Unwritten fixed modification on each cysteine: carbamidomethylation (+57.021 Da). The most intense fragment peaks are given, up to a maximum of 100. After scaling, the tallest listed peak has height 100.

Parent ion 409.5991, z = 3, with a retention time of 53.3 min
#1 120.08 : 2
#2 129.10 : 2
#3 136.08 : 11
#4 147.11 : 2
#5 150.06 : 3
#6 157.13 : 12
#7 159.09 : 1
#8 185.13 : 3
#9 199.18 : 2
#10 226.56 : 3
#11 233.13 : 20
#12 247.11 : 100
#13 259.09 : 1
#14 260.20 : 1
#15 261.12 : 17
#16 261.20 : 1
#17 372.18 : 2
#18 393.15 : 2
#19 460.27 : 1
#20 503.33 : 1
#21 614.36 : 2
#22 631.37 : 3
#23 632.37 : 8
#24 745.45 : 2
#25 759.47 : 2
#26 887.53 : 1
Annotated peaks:
- 759.47: y6+
- 887.53: y7+
- 199.18: a2+
Likeliest peptide: ILIQTIKELR
Assignment confidence: toss-up, 60%
Other possibilities: another sequence or form (toss-up, 40%)
Precursor neutral mass: 1225.775 Da

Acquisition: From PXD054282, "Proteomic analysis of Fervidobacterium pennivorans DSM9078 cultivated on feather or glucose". Organism: Fervidobacterium pennivorans DSM 9078. Recorded for this sample: strain: DSM 9078; genome: CP003260. The sample was digested using trypsin. Instrument | Orbitrap Exploris 480.